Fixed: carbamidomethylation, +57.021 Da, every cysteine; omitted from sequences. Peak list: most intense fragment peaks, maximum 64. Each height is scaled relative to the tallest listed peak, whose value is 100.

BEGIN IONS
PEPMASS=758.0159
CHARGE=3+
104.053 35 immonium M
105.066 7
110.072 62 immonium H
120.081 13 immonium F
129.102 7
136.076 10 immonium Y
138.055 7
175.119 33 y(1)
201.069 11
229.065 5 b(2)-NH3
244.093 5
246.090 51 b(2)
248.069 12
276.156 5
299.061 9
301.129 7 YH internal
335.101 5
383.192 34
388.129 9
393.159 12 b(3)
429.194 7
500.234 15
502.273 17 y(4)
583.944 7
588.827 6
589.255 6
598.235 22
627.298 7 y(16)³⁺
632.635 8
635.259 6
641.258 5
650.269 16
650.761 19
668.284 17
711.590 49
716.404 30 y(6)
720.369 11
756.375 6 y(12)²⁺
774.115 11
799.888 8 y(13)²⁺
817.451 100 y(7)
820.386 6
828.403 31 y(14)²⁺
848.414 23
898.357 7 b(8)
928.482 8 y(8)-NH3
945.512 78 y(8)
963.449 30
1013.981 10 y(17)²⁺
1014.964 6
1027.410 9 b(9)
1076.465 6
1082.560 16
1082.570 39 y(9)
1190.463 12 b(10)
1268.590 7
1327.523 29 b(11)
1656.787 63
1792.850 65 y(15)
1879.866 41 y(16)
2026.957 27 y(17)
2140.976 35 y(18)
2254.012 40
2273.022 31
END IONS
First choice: MNFSHGSHEYHQTTINNVR
How sure: 0.99
Chemical formula: C96H142N32O31S; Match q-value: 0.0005; Neutral mass: 2271.026 Da; Order not fixed by the main ion series: T14-I15, N16-V18

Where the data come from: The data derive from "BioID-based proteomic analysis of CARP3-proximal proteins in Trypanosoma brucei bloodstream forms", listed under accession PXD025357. This sample is of Trypanosoma brucei origin. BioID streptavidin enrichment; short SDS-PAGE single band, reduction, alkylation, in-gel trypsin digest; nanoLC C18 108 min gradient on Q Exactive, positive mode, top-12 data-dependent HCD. The sample: material: cells; time: bloodstream form. The enzyme used for digestion was trypsin. Tandem mass spectra were obtained on Q Exactive. These are deconvoluted peaks, so an ion of higher charge, the precursor included, can appear at its 1+ m/z.